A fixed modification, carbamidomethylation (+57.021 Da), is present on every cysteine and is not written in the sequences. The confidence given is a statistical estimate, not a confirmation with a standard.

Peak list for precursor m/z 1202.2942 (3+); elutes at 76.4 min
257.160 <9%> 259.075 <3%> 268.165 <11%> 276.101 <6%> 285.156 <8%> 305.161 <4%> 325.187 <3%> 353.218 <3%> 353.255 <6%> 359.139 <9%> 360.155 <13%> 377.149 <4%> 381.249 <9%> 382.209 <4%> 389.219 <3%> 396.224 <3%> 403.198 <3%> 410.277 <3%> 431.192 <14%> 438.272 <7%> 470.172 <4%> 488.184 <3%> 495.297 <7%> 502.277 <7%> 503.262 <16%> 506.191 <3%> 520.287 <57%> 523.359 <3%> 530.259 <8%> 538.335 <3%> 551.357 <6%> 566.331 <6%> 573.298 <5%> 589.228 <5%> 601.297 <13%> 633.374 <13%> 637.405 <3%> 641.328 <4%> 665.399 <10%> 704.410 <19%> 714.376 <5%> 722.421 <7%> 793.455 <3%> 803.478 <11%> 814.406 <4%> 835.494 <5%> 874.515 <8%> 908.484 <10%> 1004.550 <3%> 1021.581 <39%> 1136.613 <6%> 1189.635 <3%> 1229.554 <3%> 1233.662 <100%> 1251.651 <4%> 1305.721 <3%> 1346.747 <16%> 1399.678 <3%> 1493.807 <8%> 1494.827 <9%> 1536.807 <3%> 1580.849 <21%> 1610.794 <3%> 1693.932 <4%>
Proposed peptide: GGAVPIGIGIGNADITEM(+15.99)QTISFIPDFAVAIPTFR (prob. 0.99)
Modified residues: oxidation on M18; Calculated mass: 3603.8647 Da; Precursor mass error: -1.1 ppm; Bond coverage: 18 of 34; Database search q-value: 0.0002; Protein match: Collagen alpha-3(VI) chain (COL6A3, P12111); Protein positions: 1158-1192; Protein's organism: Homo sapiens; Order not shown by the fragments: G1-V4, G7-I8, I10-I15, T16-T20, P32-R35
Peak labels:
257.160  a4+
268.165  int. AVP
276.101  int. M(+15.99)Q
285.156  b4+
305.161  y2-NH3+
325.187  int. GAVP
359.139  int. M(+15.99)QT-H2O
360.155  int. PDF
377.149  int. M(+15.99)QT
381.249  int. AVPI
382.209  b5+
389.219  int. FAVA
431.192  int. PDFA
438.272  int. PIGIG
495.297  b6+
502.277  y4-H2O+
503.262  y4-NH3+
506.191  int. TEM(+15.99)Q
520.287  y4+
530.259  int. PDFAV
551.357  int. PIGIGI
601.297  int. PDFAVA
633.374  y5+
637.405  a8+
665.399  b8+
704.410  y6+
722.421  b9+
803.478  y7+
874.515  y8+
1004.550  y9-NH3+
1021.581  y9+
1136.613  y10+
1233.662  y11+
1305.721  b15+
1346.747  y12+
1493.807  y13+
1580.849  y14+
1693.932  y15+

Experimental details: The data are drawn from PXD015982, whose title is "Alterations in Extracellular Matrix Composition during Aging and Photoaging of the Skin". Source species: Homo sapiens. The study examines how intrinsic aging and photoaging change the proteomic composition of the human dermal extracellular matrix. Skin from six donors in two groups (likely young and aged) was sampled at the hip, the inner arm (sun-protected) and the forearm (sun-exposed). Each sample was split into sequential cellular, soluble ECM and insoluble ECM fractions, which were analysed separately. Conditions of this sample: material: skin, forearm (sun-exposed); extract: cellular fraction (NaCl/CHAPS). Cleavage enzyme: trypsin. The mass spectrometer used for acquisition was LTQ Orbitrap Velos.